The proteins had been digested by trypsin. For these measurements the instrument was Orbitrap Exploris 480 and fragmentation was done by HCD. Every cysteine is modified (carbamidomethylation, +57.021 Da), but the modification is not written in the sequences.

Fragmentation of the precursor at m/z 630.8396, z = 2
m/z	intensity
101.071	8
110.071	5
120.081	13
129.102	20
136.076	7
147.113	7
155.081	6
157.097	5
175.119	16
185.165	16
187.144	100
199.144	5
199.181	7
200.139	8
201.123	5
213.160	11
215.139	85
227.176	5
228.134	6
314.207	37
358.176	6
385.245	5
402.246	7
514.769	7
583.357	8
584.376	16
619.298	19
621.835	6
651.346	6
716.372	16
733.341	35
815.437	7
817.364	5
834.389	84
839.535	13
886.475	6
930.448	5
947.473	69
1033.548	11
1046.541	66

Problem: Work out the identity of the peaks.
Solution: 175.119 (y1 +R), 402.246 (y4 +GGL), 619.298 (y6 +GC), 733.341 (y7 +N), 834.389 (y8 +T), 947.473 (y9 +L), 1046.541 (y10 +V), 215.139 (b2 +TI), 314.207 (b3 +V), 817.364 (y8-NH3), 930.448 (y9-NH3), 514.769 (y10-H2O++), 187.144 (a2), 621.835 (precursor-H2O++), 185.165 (int. IV-CO), 213.160 (int. IV), 228.134 (int. GGL)

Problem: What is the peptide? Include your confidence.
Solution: TIVLTNGCGGLR (near certain)

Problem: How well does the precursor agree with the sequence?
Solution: The deviation from the calculated m/z of 630.8401 is -0.8 ppm.

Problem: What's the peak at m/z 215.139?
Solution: mz=215.139; ion=b2; description=the first 2 residues (TI), charge 1+

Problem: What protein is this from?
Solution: Purine nucleoside phosphorylase (C0Q91_21210, D6B343, Streptomyces albidoflavus), residues 120 to 131; number of other genes with the same peptide: 1.